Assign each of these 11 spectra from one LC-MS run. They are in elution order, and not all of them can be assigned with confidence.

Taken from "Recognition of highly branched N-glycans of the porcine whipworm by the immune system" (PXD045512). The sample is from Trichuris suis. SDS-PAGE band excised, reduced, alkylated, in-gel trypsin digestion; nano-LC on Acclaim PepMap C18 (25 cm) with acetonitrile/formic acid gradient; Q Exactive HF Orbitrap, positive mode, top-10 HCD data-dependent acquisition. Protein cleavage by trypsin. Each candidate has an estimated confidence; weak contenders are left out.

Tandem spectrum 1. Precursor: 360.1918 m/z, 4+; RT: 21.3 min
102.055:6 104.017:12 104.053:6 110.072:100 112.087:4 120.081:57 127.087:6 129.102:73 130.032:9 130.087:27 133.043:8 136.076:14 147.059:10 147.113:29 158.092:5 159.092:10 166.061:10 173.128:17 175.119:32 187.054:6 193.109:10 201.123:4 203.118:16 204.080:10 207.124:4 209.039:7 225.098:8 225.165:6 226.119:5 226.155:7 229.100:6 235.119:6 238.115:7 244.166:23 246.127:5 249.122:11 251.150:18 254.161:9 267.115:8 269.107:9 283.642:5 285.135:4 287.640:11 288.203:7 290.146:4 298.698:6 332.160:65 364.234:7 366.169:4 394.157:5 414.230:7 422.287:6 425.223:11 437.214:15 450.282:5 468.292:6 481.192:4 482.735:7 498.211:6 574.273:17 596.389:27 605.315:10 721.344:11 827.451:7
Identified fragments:
| m/z | ion |
|---|---|
| 110.072 | Imm-H |
| 129.102 | y1-H2O |
| 147.113 | y1 |
| 130.087 | y1-NH3 |
| 596.389 | y5 |
| 133.043 | a1 |
| 827.451 | y7 |
| 414.230 | y7(2+) |
| 298.698 | y5(2+) |
| 498.211 | b4 |
| 246.127 | a2 |
| 450.282 | internal PRPV |
| 112.087 | Imm-R-NH3 |
Hits:
- C[Carbamidomethyl]IHSIGC[Propionamide]PRPVK [0.35]

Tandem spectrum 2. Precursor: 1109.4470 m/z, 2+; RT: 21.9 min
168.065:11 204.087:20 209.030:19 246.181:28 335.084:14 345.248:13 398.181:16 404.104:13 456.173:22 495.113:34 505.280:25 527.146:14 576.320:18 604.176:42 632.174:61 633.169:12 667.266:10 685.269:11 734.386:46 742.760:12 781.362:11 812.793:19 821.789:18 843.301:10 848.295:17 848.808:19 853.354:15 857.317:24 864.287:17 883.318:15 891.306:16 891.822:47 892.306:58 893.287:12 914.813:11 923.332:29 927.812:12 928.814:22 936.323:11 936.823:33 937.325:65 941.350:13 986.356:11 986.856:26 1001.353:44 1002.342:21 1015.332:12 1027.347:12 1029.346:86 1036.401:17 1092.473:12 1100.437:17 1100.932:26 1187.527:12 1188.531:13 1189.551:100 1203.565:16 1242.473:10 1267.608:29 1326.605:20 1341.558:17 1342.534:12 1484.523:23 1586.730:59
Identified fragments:
| m/z | ion |
|---|---|
| 1189.551 | y11 |
| 1029.346 | b7 |
| 937.325 | b15(2+) |
| 632.174 | b4 |
| 1586.730 | y14 |
| 892.306 | b6 |
| 734.386 | y7 |
| 1001.353 | a7 |
| 604.176 | a4 |
| 495.113 | b3 |
| 246.181 | y2 |
| 986.856 | b16(2+) |
| 1100.932 | parent-NH3(2+) |
| 505.280 | y4 |
| 857.317 | b14(2+) |
| 1484.523 | b11 |
| 928.814 | b15-NH3(2+) |
| 456.173 | internal PNED |
| 1326.605 | y12 |
| 848.808 | b14-NH3(2+) |
| 812.793 | b13-H2O(2+) |
| 576.320 | y5 |
| 821.789 | b13(2+) |
| 1100.437 | parent-H2O(2+) |
| 1036.401 | b17(2+) |
| 848.295 | b14-H2O(2+) |
| 398.181 | internal HPY |
| 335.084 | b2 |
| 345.248 | y3 |
| 742.760 | b11(2+) |
Hits:
- C[Propionamide]C[Carbamidomethyl]C[Carbamidomethyl]HPYHPNEDGTAC[Carbamidomethyl]VVK [0.90]
Mods: propionamide on C1, carbamidomethylation on C2, carbamidomethylation on C3 and carbamidomethylation on C15 | Elemental formula: C90H136N28O30S4 | Mass error: -3.0 ppm | Backbone bonds with an ion: 11 of 17 | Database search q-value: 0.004 | Residues whose order the peaks leave open: C1-C2, P5-Y6, P8-D11, G12-T13

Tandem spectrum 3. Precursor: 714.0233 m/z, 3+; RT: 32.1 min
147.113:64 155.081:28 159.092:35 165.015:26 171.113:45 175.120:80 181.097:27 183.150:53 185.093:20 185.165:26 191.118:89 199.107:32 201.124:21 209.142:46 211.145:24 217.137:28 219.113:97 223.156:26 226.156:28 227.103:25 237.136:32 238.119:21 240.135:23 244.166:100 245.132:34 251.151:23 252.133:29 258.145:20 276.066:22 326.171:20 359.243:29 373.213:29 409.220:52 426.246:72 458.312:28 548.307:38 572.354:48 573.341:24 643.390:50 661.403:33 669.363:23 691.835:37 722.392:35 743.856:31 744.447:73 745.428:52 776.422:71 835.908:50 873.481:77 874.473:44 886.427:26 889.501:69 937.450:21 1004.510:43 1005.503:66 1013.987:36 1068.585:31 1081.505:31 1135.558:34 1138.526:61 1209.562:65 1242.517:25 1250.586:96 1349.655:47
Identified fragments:
| m/z | ion |
|---|---|
| 1250.586 | y11 |
| 175.120 | y1 |
| 873.481 | y8 |
| 744.447 | y7 |
| 1005.503 | b10 |
| 835.908 | y15(2+) |
| 643.390 | y6 |
| 572.354 | y5 |
| 1349.655 | y12 |
| 171.113 | b2 |
| 1004.510 | y9 |
| 1013.987 | y19(2+) |
| 1135.558 | y10 |
| 743.856 | y13(2+) |
| 359.243 | y3 |
| 458.312 | y4 |
| 886.427 | y16(2+) |
Hits:
- IGPTTPSHVN[Deamidated]MMETANVLAR [0.95]
Mods: deamidation on N10 | Elemental formula: C90H150N26O30S2 | Mass error: +1.3 ppm | Backbone bonds with an ion: 16 of 19 | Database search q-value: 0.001 | Protein: Fructose-bisphosphate aldolase (M513_00518, A0A085MNM9) | Residues whose order the peaks leave open: P3-T4, P6-S7, L18-A19

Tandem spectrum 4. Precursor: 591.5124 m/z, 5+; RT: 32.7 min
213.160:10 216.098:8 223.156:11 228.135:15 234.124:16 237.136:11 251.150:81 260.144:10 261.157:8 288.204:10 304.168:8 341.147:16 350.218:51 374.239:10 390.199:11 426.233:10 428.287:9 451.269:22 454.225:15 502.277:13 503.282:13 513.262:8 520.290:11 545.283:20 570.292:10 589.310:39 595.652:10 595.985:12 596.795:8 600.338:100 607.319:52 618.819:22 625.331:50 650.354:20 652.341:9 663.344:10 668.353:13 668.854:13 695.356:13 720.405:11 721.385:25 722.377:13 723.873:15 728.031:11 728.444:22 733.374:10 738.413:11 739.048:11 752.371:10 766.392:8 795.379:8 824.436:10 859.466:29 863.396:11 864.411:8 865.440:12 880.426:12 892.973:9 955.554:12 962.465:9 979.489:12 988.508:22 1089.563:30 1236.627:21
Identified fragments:
| m/z | ion |
|---|---|
| 600.338 | y5 |
| 251.150 | b2 |
| 607.319 | b6-H2O |
| 350.218 | b3 |
| 625.331 | b6 |
| 1089.563 | y9 |
| 859.466 | y7 |
| 988.508 | y8 |
| 451.269 | b4 |
| 618.819 | y10(2+) |
| 1236.627 | y10 |
| 545.283 | y9(2+) |
| 341.147 | internal PEN |
| 723.873 | y12-NH3(2+) |
| 228.135 | internal LN |
| 503.282 | y4 |
| 668.854 | y11(2+) 13C |
| 668.353 | y11(2+) |
| 595.985 | y15(3+) 13C |
| 223.156 | a2 |
| 739.048 | y19(3+) |
| 520.290 | b5-H2O |
| 237.136 | internal HV |
| 720.405 | b7-H2O |
| 738.413 | b7 |
| 824.436 | y14(2+) |
| 260.144 | internal MK |
| 595.652 | y15(3+) |
| 374.239 | y3 |
| 892.973 | y15(2+) |
| 304.168 | b6-H2O(2+) |
| 216.098 | internal NT |
Hits:
- LHVTSSLNNTTHAIQVFTEMKPENIK as its M+1 isotope [0.90]
Mods: none | Elemental formula: C129H210N36O41S | Backbone bonds with an ion: 15 of 25 | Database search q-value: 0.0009 | Protein: Glyceraldehyde-3-phosphate dehydrogenase (M513_04068, A0A085MD54) | Residues whose order the peaks leave open: L1-H2, N8-T11, A13-Q15, M20-K21, N24-K26

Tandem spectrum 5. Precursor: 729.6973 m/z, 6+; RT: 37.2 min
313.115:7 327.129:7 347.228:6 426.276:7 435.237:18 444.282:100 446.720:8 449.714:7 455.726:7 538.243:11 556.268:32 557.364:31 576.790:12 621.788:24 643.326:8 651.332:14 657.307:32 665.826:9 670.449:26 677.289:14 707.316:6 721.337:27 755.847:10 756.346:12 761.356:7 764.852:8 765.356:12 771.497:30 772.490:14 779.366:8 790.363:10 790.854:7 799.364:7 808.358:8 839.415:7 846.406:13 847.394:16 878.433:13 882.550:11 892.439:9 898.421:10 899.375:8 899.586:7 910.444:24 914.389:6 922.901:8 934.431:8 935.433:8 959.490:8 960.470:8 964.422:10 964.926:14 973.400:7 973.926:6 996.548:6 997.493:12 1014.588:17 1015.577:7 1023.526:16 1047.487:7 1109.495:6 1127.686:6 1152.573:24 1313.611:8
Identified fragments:
| m/z | ion |
|---|---|
| 444.282 | y4 |
| 556.268 | b10(2+) |
| 657.307 | b12(2+) |
| 557.364 | y5 |
| 771.497 | y7 |
| 721.337 | b13(2+) |
| 670.449 | y6 |
| 621.788 | b11(2+) |
| 435.237 | b4 |
| 1014.588 | y9 |
| 651.332 | internal PTAMHI |
| 964.926 | b18-NH3(2+) |
| 756.346 | b14-NH3(2+) |
| 765.356 | b14(2+) 13C |
| 997.493 | b9 |
| 538.243 | internal PTAMH |
| 755.847 | b14-H2O(2+) |
| 964.422 | b18-H2O(2+) |
| 898.421 | b8 |
| 922.901 | b17(2+) |
| 764.852 | b14(2+) |
| 1313.611 | b12 |
| 808.358 | b15(2+) |
| 761.356 | b7 |
| 449.714 | b8(2+) |
| 799.364 | b15-H2O(2+) |
| 426.276 | y4-H2O |
| 327.129 | internal PND |
| 996.548 | y18-H2O(2+) |
| 914.389 | b17-NH3(2+) |
| 1127.686 | y10 |
| 347.228 | y3 |
Hits:
- TPVHPNDHVNMAQSSNDTFPTAMHISTAIEIDQTLLPSLK as its M+2 isotope [0.85]
Mods: none | Elemental formula: C189H300N52O63S2 | Backbone bonds with an ion: 18 of 39 | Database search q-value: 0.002 | Residues whose order the peaks leave open: T1-H4, P5-D7, N16-D17, T18-E30, D32-Q33, S38-K40

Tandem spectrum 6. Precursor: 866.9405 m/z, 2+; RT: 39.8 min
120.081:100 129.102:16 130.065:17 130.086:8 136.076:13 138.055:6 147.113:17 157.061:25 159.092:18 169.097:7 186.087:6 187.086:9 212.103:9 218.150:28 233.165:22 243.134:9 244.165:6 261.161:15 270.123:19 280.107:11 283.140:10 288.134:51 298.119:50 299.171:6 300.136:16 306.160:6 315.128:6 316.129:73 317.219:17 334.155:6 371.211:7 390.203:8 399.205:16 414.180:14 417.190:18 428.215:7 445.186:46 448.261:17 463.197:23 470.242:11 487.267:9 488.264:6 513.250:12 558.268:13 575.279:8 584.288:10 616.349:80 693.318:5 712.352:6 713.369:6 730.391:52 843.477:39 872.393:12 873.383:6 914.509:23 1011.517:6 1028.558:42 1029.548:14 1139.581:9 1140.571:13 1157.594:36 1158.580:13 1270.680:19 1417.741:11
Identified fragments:
| m/z | ion |
|---|---|
| 120.081 | Imm-F |
| 616.349 | y6 |
| 316.129 | b2 |
| 730.391 | y7 |
| 288.134 | a2 |
| 298.119 | b2-H2O |
| 445.186 | b3-H2O |
| 1028.558 | y10 |
| 843.477 | y8 |
| 1157.594 | y11 |
| 218.150 | y2 |
| 463.197 | b3 |
| 914.509 | y9 |
| 233.165 | internal FL-CO |
| 1270.680 | y12 |
| 159.092 | Imm-W |
| 448.261 | y4 |
| 317.219 | y3 |
| 147.113 | y1 |
| 399.205 | internal PAMV |
| 129.102 | y1-H2O |
| 300.136 | internal PAM |
| 261.161 | internal FL |
| 414.180 | internal NPAM |
| 1140.571 | y11-NH3 |
| 558.268 | b4-H2O |
| 872.393 | b7-H2O |
| 1417.741 | y13 |
| 470.242 | internal PAMVA |
| 283.140 | internal NPA |
| 243.134 | internal LQ[Deamidated] |
| 212.103 | internal NP |
| 390.203 | internal FLQ[Deamidated] |
| 130.086 | y1-NH3 |
| 428.215 | internal LQ[Deamidated]NA |
| 169.097 | internal PA |
| 334.155 | internal WF |
| 1011.517 | y10-NH3 |
| 186.087 | internal NA |
| 873.383 | b7-NH3 |
| 306.160 | internal WF-CO |
| 299.171 | internal NAI |
| 713.369 | y7-NH3 |
| 315.128 | internal Q[Deamidated]NA |
Hits:
- EWFLQ[Deamidated]NAINPAMVAK [0.95]
- EWFLQN[Deamidated]AINPAMVAK [0.05]
The fragments leave the site open.
Mods: deamidation on Q5 | Elemental formula: C80H121N19O22S | Mass error: +0.6 ppm | Backbone bonds with an ion: 12 of 14 | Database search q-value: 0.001 | Protein: Glucose-6-phosphate isomerase (M513_06373, A0A085M671) | Residues whose order the peaks leave open: E1-W2, P10-A11

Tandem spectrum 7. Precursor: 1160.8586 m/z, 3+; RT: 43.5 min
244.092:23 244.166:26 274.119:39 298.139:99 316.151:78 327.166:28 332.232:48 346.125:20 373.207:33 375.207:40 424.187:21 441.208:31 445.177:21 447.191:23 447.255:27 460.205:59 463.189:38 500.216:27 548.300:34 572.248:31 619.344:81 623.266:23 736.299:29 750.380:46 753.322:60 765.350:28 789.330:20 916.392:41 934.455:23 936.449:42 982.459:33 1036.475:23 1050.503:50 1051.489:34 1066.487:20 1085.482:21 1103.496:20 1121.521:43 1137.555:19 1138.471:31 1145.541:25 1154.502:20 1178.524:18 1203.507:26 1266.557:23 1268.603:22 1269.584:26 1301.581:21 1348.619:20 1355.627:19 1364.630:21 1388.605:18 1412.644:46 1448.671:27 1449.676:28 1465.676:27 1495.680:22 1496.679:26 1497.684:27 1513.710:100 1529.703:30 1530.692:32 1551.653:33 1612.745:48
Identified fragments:
| m/z | ion |
|---|---|
| 1513.710 | y14 |
| 298.139 | b3-H2O |
| 619.344 | y6 |
| 316.151 | b3 |
| 1050.503 | y9 |
| 332.232 | y3 |
| 750.380 | y7 |
| 1412.644 | y13 |
| 1121.521 | y10 |
| 936.449 | y8 |
| 274.119 | internal WS |
| 463.189 | b4 |
| 548.300 | y5 |
| 736.299 | b6 |
| 447.255 | y4 |
| 1497.684 | y14-NH3 13C |
| 1496.679 | y14-NH3 |
| 1495.680 | y14-H2O |
| 1268.603 | y11 |
| 445.177 | b4-H2O |
| 1154.502 | parent-H2O(3+) |
| 346.125 | internal SEE |
| 1355.627 | y12 |
Hits:
- DSIM[Oxidation]WSEEFLGNGNGDVVTGSFANWMATDGKK as its M+1 isotope [0.45]
- DSIM[Oxidation]WSEEFLGNGN[Deamidated]GDVVTGSFANWMATDGKK [0.20]
- DSIM[Oxidation]WSEEFLGN[Deamidated]GNGDVVTGSFANWMATDGKK [0.20]
The 1 Da shift has two readings: isotope or deamidation.
Protein: Tyrosinase copper-binding domain-containing protein (M513_03173, A0A085N949)

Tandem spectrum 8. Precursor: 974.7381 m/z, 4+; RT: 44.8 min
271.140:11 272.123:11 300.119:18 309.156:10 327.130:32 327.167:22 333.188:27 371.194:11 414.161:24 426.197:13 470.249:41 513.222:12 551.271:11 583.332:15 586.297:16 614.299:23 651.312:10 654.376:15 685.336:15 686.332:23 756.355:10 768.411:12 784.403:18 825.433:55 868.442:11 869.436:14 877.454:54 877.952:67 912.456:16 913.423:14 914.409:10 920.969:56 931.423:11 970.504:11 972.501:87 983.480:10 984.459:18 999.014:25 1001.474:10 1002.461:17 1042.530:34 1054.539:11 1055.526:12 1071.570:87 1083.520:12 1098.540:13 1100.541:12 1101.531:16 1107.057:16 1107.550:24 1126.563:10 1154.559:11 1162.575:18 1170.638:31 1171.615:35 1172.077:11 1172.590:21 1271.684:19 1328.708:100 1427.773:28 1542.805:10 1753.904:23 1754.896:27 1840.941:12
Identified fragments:
| m/z | ion |
|---|---|
| 1328.708 | y13 |
| 1071.570 | y10 |
| 972.501 | y9 |
| 877.952 | y17(2+) 13C |
| 920.969 | y18(2+) |
| 825.433 | y8 |
| 877.454 | y17(2+) |
| 470.249 | y4 |
| 1042.530 | y21(2+) |
| 327.130 | internal PND |
| 1170.638 | y11 |
| 1427.773 | y14 |
| 333.188 | y3 |
| 1754.896 | y17 13C |
| 999.014 | y20(2+) |
| 1107.550 | y22(2+) 13C |
| 414.161 | internal SPND |
| 1753.904 | y17 |
| 1271.684 | y12 |
| 300.119 | b3-NH3 |
| 1162.575 | y23-NH3(2+) |
| 1002.461 | b10 |
| 912.456 | y18-NH3(2+) |
| 1107.057 | y22(2+) |
| 1101.531 | b11 |
| 583.332 | y5 |
| 1098.540 | y22-NH3(2+) |
| 426.197 | internal PNDV |
| 1083.520 | b11-H2O |
| 768.411 | y7 |
| 1840.941 | y18 |
| 1154.559 | b12-H2O |
| 931.423 | b9 |
| 970.504 | y19(2+) |
| 272.123 | internal DVG |
| 271.140 | internal AQA |
| 1054.539 | y10-NH3 |
| 371.194 | internal LQE |
| 868.442 | y17-H2O(2+) |
| 1542.805 | y15 |
Hits:
- NTTPTQ[Deamidated]MGVAVAQAALQESGVSPNDVGTVVFGNAIHSAR [0.50]
- N[Deamidated]TTPTQMGVAVAQAALQESGVSPNDVGTVVFGNAIHSAR [0.30]
The fragments leave the site open.
Protein: Acetyl-CoA C-acetyltransferase (M513_10372, A0A085NEL3)

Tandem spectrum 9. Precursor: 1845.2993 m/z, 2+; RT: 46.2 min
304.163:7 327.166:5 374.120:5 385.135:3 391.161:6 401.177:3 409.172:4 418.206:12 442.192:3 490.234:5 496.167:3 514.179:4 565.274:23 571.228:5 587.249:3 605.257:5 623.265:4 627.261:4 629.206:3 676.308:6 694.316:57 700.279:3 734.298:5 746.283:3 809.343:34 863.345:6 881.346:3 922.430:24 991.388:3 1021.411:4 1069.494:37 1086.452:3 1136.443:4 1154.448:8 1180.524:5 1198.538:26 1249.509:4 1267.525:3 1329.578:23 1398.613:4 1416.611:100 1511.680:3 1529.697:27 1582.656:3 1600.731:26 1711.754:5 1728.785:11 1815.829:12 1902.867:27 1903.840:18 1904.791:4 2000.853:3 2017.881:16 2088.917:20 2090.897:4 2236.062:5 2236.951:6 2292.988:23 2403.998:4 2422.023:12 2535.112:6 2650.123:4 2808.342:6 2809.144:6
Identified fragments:
| m/z | ion |
|---|---|
| 1416.611 | y11 |
| 694.316 | y5 |
| 1069.494 | y8 |
| 809.343 | y6 |
| 1529.697 | y12 |
| 1902.867 | y16 |
| 1600.731 | y13 |
| 1198.538 | y9 |
| 922.430 | y7 |
| 2292.988 | y20 |
| 565.274 | y4 |
| 1329.578 | y10 |
| 2088.917 | y18 |
| 2017.881 | y17 |
| 2422.023 | y21 |
| 418.206 | y3 |
| 1815.829 | y15 |
| 1728.785 | y14 |
| 1154.448 | b11 |
| 304.163 | y2 |
| 391.161 | b4-H2O |
| 676.308 | y5-H2O |
| 2535.112 | y22 |
| 863.345 | b8-H2O |
| 734.298 | b7-H2O |
| 490.234 | b5-H2O |
| 1711.754 | y14-NH3 |
| 374.120 | internal DEE |
| 605.257 | b6-H2O |
| 1180.524 | y9-H2O |
| 1398.613 | y11-H2O |
| 1136.443 | b11-H2O |
| 409.172 | b4 |
| 623.265 | b6 |
| 1021.411 | b10-H2O |
| 1249.509 | b12-H2O |
| 2000.853 | y17-NH3 |
| 1511.680 | y12-H2O |
| 881.346 | b8 |
| 401.177 | y3-NH3 |
| 1267.525 | b12 |
| 1582.656 | b15-H2O |
Hits:
- YSGTVDEEGTDIEGFADSSQAISMEFLDEFNER as its M+1 isotope [0.99]
Mods: none | Elemental formula: C157H230N38O63S | Backbone bonds with an ion: 23 of 32 | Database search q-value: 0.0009 | Residues whose order the peaks leave open: Y1-T4, V5-D6, G9-D11, G14-F15, E32-R33

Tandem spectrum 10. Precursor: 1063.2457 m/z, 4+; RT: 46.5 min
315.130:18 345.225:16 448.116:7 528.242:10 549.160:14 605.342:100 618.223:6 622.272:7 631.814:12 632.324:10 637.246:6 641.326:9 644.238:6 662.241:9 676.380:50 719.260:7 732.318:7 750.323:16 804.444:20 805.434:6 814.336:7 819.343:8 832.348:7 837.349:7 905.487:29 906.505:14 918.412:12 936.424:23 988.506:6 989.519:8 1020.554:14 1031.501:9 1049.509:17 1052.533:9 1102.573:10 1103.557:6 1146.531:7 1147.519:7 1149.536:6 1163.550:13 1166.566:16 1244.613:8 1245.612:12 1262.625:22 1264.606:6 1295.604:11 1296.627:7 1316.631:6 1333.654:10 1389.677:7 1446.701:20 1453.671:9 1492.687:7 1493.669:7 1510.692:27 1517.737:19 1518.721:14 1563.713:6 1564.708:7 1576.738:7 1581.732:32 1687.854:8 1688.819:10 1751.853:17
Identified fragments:
| m/z | ion |
|---|---|
| 605.342 | y5 |
| 676.380 | y6 |
| 1581.732 | y15 |
| 905.487 | y8 |
| 1510.692 | y14 |
| 936.424 | b9 |
| 1262.625 | b12 |
| 804.444 | y7 |
| 1446.701 | y14-CH4SO |
| 1517.737 | y15-CH4SO |
| 315.130 | internal AQD |
| 1049.509 | b10 |
| 1751.853 | y17 |
| 1166.566 | y10 |
| 345.225 | y3 |
| 750.323 | b7 |
| 1163.550 | b11 |
| 918.412 | b9-H2O |
| 1245.612 | b12-NH3 |
| 1295.604 | y11 |
| 1333.654 | b13 |
| 1453.671 | y13 |
| 1052.533 | y9 |
| 1031.501 | b10-H2O |
| 819.343 | b8-H2O |
| 1244.613 | b12-H2O |
| 1576.738 | b15 |
| 622.272 | b6 |
| 837.349 | b8 |
| 1146.531 | b11-NH3 |
| 732.318 | b7-H2O |
| 448.116 | internal GDC[Carbamidomethyl]D |
| 1564.708 | y15-NH3 |
| 1389.677 | y13-CH4SO |
| 1147.519 | y22-H2O(2+) |
| 1492.687 | y14-H2O |
| 1493.669 | y14-NH3 |
| 1563.713 | y15-H2O |
| 1149.536 | y10-NH3 |
| 1316.631 | b13-NH3 |
Hits:
- LC[Carbamidomethyl]GSGFQSVINVAQDFLTGDC[Carbamidomethyl]DIGIAGGTENM[Oxidation]TQAPYAVR as its M+1 isotope [0.98]
Mods: carbamidomethylation on C2, carbamidomethylation on C21 and oxidation on M32 | Elemental formula: C180H282N50O63S3 | Backbone bonds with an ion: 21 of 39 | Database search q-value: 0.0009 | Protein: Acetyl-CoA C-acetyltransferase (M513_10372, A0A085NEL3) | Residues whose order the peaks leave open: L1-F6, Q14-D15, F16-I23, G24-I25, G28-T29, P36-Y37, A38-R40

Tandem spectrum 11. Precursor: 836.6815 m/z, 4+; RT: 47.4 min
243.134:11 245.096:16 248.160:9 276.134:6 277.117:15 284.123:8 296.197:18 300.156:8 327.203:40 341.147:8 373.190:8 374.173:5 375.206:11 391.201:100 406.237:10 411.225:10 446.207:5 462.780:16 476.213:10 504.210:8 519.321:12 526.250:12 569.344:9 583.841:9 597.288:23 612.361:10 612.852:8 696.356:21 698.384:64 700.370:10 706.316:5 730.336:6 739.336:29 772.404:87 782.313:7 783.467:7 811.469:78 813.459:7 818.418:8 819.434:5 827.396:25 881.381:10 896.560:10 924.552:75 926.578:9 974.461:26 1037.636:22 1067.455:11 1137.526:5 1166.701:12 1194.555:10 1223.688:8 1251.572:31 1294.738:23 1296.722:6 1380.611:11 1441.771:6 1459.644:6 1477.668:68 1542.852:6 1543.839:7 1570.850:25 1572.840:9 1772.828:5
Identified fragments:
| m/z | ion |
|---|---|
| 811.469 | b7 |
| 924.552 | b8 |
| 1477.668 | y13 |
| 698.384 | b6 |
| 1251.572 | y11 |
| 739.336 | y13(2+) |
| 974.461 | y8 |
| 827.396 | y7 |
| 1570.850 | b14 |
| 597.288 | y5 |
| 1294.738 | b12 |
| 1037.636 | b9 |
| 696.356 | y6 |
| 296.197 | internal PVV |
| 462.780 | b8(2+) |
| 277.117 | internal FE |
| 526.250 | y4 |
| 519.321 | b9(2+) |
| 1380.611 | y12 |
| 243.134 | internal EI |
| 896.560 | a8 |
| 411.225 | y3 |
| 1194.555 | y10 |
| 406.237 | b7(2+) |
| 569.344 | b5 |
| 583.841 | b10(2+) |
| 248.160 | y2 |
| 341.147 | internal PEGG |
| 300.156 | internal LEG |
| 1223.688 | b11 |
| 284.123 | internal PEG |
| 504.210 | internal PEGGY |
| 783.467 | a7 |
| 276.134 | internal GAF |
| 1459.644 | y13-H2O |
| 1542.852 | a14 |
| 730.336 | y13-H2O(2+) |
| 1137.526 | y9 |
| 374.173 | internal FEP |
Hits:
- RDLLAEILLEGAFEPVVPEGGYFMVADYTK as its M+1 isotope [0.99]
Mods: none | Elemental formula: C155H236N34O46S | Backbone bonds with an ion: 21 of 29 | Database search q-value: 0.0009 | Residues whose order the peaks leave open: R1-A5, F13-E14, P15-V17, T29-K30